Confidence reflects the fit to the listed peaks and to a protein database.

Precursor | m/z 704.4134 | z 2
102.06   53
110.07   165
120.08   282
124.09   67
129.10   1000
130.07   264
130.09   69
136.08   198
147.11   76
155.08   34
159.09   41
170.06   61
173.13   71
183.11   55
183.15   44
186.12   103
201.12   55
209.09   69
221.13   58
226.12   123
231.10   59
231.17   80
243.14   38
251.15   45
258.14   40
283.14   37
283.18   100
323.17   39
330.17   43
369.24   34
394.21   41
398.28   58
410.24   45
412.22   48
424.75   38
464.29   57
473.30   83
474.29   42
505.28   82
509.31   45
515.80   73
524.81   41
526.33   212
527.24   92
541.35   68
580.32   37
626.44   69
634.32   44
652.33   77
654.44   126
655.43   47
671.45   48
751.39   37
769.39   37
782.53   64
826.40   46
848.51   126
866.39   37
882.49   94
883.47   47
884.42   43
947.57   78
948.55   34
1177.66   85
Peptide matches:
1) KAVVQPPQVTEVL (99%)
Chemical formula: C64H110N16O19
Error: -0.8 ppm
Explained intensity: 20%
Backbone bonds with an ion: 6 of 12
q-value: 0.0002
Source protein: MAP7 domain-containing protein 1 (Map7d1, A2AJI0)
Location: 834-846
Species: Mus musculus
Neutral mass: 1406.812 Da
Annotation:
m/z 102.06: immonium E
m/z 183.11: b2-NH3
m/z 231.17: y2
m/z 398.28: b4
m/z 424.75: b8++
m/z 474.29: b9++
m/z 509.31: b5-NH3
m/z 515.80: b10-H2O++
m/z 524.81: b10++
m/z 526.33: b5
m/z 580.32: b11-H2O++
m/z 848.51: b8
m/z 882.49: y8
m/z 947.57: b9
m/z 1177.66: b11

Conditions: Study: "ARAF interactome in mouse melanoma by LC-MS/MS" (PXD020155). The sample is from Mus musculus. Sample details: strain: NRAS-mutated mouse melanoma cells; material: cultured melanoma cells; medium: HAM F-12 with 10% fetal bovine serum; extract: anti-ARAF immunoprecipitation, on-bead tryptic digest. Protease for the digest: trypsin. The instrument in this experiment was Q Exactive HF-X; ions were fragmented by HCD.